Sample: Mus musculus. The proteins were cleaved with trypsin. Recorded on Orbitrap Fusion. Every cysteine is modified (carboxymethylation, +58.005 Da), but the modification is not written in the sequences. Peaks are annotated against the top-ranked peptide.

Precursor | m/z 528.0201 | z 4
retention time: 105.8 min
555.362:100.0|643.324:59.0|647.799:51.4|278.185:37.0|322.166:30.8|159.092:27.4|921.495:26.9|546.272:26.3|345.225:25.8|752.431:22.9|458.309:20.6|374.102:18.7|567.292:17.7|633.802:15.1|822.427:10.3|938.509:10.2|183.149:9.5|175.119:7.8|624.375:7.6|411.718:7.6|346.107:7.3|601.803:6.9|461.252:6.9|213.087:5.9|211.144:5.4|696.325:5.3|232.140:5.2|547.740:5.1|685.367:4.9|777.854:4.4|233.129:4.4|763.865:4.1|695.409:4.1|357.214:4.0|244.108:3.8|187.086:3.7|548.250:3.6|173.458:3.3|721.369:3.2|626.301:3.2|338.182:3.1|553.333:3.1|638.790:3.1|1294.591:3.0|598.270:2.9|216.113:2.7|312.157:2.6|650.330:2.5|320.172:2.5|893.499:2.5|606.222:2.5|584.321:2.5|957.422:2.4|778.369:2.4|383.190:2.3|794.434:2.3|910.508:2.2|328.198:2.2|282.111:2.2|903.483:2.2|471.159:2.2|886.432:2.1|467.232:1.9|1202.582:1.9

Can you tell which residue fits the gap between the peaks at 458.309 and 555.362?
Observed 97.053, residue mass 97.053, matched to proline (P).

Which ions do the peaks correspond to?
y1+ (175.119), y2+ (232.140), y3+ (345.225), y4+ (458.309), y5+ (555.362), y5++ (278.185), b3+ (338.182), b6+ (685.367), b7+ (822.427), b7++ (411.718), b8+ (921.495), b8++ (461.252), b10++ (567.292), b11+ (1294.591), b11++ (647.799), b12++ (696.325), b13++ (777.854), y3-NH3+ (328.198), b3-H2O+ (320.172), b8-H2O+ (903.483), b11-H2O++ (638.790), a7+ (794.434), a8+ (893.499), internal PL-CO (183.149), internal PL (211.144), internal PD (213.087), internal VPD (312.157), internal PDC (374.102)

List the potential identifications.
VTHSFLHVPDCPYPLLGR
Assignment confidence: 99%
Probably co-isolated: KLDPVAAGWPPCLR, charge 3, m/z 527.61; its peaks: b3+ (357.214), y4+ (546.272), b5+ (553.333), b6+ (624.375), y5+ (643.324), b7+ (695.409), b8+ (752.431), b9+ (938.509)